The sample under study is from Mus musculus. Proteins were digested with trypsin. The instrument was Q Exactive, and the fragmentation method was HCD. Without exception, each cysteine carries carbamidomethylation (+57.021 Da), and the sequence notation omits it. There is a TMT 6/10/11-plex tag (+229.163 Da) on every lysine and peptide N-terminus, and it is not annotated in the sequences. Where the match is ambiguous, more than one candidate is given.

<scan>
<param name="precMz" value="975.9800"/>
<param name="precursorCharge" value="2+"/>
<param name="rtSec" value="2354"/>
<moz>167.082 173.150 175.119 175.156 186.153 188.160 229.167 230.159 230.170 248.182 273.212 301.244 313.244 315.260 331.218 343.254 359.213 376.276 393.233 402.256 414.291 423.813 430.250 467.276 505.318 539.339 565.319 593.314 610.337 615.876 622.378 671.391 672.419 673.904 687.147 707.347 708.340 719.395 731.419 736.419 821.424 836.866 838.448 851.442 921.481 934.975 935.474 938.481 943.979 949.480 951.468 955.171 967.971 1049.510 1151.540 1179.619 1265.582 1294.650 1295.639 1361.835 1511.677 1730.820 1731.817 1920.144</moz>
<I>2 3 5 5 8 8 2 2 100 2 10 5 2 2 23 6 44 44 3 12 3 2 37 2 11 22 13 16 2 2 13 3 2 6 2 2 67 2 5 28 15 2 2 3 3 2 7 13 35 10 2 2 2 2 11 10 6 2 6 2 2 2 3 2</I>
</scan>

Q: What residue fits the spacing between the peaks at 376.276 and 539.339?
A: The spacing of 163.063 matches tyrosine (Y), whose residue mass is 163.063.

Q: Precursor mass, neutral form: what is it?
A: It comes to 1949.945 Da, via (m/z − 1.00728) × 2.

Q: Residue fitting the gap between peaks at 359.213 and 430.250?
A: They sit 71.037 apart, and that matches alanine (A) (residue mass 71.037).

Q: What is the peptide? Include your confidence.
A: Q(deam)AYDLQSDNM(ox)YK
Confidence: 99%

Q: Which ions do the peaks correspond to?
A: 376.276: y1+ | 539.339: y2+ | 359.213: b1+ | 430.250: b2+ | 593.314: b3+ | 708.340: b4+ | 821.424: b5+ | 949.480: b6+ | 1151.540: b8+ | 1265.582: b9+ | 622.378: y3-CH4SO+ | 736.419: y4-CH4SO+ | 851.442: y5-CH4SO+ | 938.481: y6-CH4SO+ | 1179.619: y8-CH4SO+ | 1294.650: y9-CH4SO+ | 1511.677: b11-CH4SO+ | 331.218: a1+ | 402.256: a2+ | 565.319: a3+ | 921.481: a6+ | 943.979: parent-CH4SO++ | 230.170: cleaved tag

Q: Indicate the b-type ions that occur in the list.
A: b1, b2, b3, b4, b5, b6, b8 and b9.

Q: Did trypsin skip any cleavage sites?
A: Zero missed sites.

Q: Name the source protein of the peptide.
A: Nebulin (Neb, A0A571BF58), residues 2883 to 2894.